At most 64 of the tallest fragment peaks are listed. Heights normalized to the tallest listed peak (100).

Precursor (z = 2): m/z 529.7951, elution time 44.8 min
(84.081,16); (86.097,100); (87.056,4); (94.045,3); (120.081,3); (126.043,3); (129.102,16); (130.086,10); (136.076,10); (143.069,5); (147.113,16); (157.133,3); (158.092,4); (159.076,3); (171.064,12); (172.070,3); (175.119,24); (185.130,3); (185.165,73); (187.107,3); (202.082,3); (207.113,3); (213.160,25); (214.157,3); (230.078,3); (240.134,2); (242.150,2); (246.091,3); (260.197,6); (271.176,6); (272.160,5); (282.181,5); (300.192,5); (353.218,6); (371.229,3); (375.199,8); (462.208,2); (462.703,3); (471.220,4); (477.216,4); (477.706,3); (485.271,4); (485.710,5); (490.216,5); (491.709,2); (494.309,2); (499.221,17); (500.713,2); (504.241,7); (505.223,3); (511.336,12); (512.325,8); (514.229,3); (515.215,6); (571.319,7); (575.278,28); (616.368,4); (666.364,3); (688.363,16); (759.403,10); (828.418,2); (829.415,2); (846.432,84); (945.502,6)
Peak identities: 86.097 imm L/I, 846.432 y8+, 185.165 a2+, 575.278 y5+, 213.160 b2+, 175.119 y1+, 688.363 y6+, 759.403 y7+, 375.199 y3+, 504.241 y4+, 945.502 y9+, 353.218 b4-H2O+, 282.181 b3-H2O+, 272.160 internal-SAI, 300.192 b3+, 158.092 y1-NH3+, 371.229 b4+, 185.130 internal-AI, 159.076 internal-SA, 157.133 internal-AI-CO, 187.107 internal-VS, 829.415 y8-H2O+ isotope, 828.418 y8-H2O+
Possible peptides: {"IVSAIAEAER": "very strong, 99%"}
Mods: none
Molecular formula: C45H79N13O16
Calculated monoisotopic mass: 1057.5768 Da
Mass error: -1.1 ppm
Bonds covered: 8 of 9
From protein: Conserved domain protein (PBR_0880, D8DW19)
Protein's organism: Segatella baroniae
Observed mass: 1057.576 Da

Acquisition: The origin of the sample is Segatella baroniae B14. The sample: strain: B14; material: cells; medium: M2-B. The proteins underwent trypsin digestion. Spectra were recorded on Q Exactive HF using HCD fragmentation.